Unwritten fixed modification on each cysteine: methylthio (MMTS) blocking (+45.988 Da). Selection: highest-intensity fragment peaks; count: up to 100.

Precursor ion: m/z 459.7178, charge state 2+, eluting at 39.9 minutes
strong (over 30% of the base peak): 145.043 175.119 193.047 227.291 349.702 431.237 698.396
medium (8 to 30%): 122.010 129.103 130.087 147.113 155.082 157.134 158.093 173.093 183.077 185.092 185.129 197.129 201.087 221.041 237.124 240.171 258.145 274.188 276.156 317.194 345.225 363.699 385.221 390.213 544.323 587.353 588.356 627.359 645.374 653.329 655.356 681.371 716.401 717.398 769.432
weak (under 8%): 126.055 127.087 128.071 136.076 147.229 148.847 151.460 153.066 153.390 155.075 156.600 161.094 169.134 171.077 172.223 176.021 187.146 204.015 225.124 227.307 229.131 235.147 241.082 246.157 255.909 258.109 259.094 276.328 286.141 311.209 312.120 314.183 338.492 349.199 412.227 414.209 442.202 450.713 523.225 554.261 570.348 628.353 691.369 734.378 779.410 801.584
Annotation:
175.119,y1
246.157,y2
317.194,y3
431.237,y4
544.323,y5
627.359,y6
314.183,y6++
698.396,y7
349.702,y7++
769.432,y8
385.221,y8++
221.041,b2
158.093,y1-NH3
229.131,y2-NH3
414.209,y4-NH3
681.371,y7-NH3
122.010,a1
193.047,a2
450.713,prec-H2O++
127.087,internal AT[Dehydrated]-CO
155.082,internal AT[Dehydrated]
169.134,internal T[Dehydrated]L-CO
197.129,internal T[Dehydrated]L
Candidates, best first:
1) CAAT[Dehydrated]LNAAR [90%]
Formula: C36H63N13O11S2 | Mass error: -0.1 ppm | Matched intensity: 46% | Stretches of unproven order: none

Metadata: The sample is from Arabidopsis thaliana. Sample conditions: strain: Col-0; material: seedlings, 7-day-old; extract: streptavidin pull-down of biotinylated proteins, on-bead trypsin digest. The enzyme used for digestion was trypsin. Instrument: Orbitrap Exploris 480; fragmentation: HCD.